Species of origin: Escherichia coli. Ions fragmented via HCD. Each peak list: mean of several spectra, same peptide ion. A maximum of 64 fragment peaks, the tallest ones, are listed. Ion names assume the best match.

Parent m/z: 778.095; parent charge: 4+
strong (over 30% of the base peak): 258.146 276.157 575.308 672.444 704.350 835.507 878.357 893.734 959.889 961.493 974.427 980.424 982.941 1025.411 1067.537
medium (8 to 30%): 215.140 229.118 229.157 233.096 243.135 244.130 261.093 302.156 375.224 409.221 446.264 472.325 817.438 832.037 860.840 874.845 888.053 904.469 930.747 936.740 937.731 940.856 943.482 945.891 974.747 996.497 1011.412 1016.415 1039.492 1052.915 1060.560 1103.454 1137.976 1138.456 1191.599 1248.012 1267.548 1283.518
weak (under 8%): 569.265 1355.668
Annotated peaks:
mz,ion
276.157,y2
375.224,y3
446.264,y4
575.308,y5
704.350,y6
817.438,y7
409.221,y7(2+)
904.469,y8
961.493,y9
1060.560,y10
1191.599,y11
982.941,y17(2+)
1039.492,y18(2+)
893.734,y23(3+)
936.740,y24(3+)
980.424,y25(3+)
302.156,b3
878.357,b15(2+)
959.889,b16(2+)
1025.411,b17(2+)
1103.454,b19(2+)
258.146,y2-H2O
943.482,y9-H2O
974.427,y17-NH3(2+)
1016.415,b17-H2O(2+)
1137.976,b20-H2O(2+)
1138.456,b20-NH3(2+)
215.140,IE-CO internal
229.118,VE internal
233.096,ME-CO internal
243.135,IE internal
244.130,VGS internal
261.093,ME internal
Proposed peptide: GIMEGEYDHLPEQAFYMVGSIEEAVEK plus a potassium ion in place of a proton (+37.956 Da), site not determined
Posterior probability: 0.99
Source protein: ATP synthase subunit beta (atpD, P0ABB4); Residues: 430-456; Protein's organism: Escherichia coli